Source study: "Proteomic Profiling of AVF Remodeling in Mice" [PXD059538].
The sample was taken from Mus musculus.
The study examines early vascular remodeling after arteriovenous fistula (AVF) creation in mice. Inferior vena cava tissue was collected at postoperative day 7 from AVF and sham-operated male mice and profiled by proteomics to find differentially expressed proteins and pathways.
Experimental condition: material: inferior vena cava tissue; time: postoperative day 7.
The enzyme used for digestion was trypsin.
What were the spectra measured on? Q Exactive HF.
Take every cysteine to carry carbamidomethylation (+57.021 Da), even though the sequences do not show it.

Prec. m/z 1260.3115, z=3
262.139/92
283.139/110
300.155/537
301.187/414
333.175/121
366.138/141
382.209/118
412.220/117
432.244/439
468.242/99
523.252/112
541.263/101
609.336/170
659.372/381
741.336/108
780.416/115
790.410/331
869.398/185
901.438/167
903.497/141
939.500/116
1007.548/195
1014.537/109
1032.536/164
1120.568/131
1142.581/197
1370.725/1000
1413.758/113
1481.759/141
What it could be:
- AIDVPGQVQVYELQPSNLEAEQPLQEIMGAVVADK | 0.90
Theoretical neutral mass: 3777.9135 Da
Bond coverage: 11 of 34
Source protein: BAG family molecular chaperone regulator 3 (Bag3, Q9JLV1)
Position in protein: 503-537
Protein's organism: Mus musculus
Order not fixed by the main ion series: A1-D3, V4-V8, Q9-V10, Y11-Q22, P23-Q25, G29-V31, D34-K35
Fragment assignments:
262.139/92 = y2
283.139/110 = internal PGQ
300.155/537 = b3
301.187/414 = none
333.175/121 = y3
366.138/141 = none
382.209/118 = internal VPGQ
412.220/117 = internal PSNL
432.244/439 = y4
468.242/99 = internal ELQP
523.252/112 = none
541.263/101 = internal PSNLE
609.336/170 = internal PGQVQV
659.372/381 = y7
741.336/108 = none
780.416/115 = b8
790.410/331 = y8
869.398/185 = none
901.438/167 = none
903.497/141 = y9
939.500/116 = none
1007.548/195 = b10
1014.537/109 = none
1032.536/164 = y10
1120.568/131 = none
1142.581/197 = y11-18
1370.725/1000 = y13
1413.758/113 = none
1481.759/141 = y14-17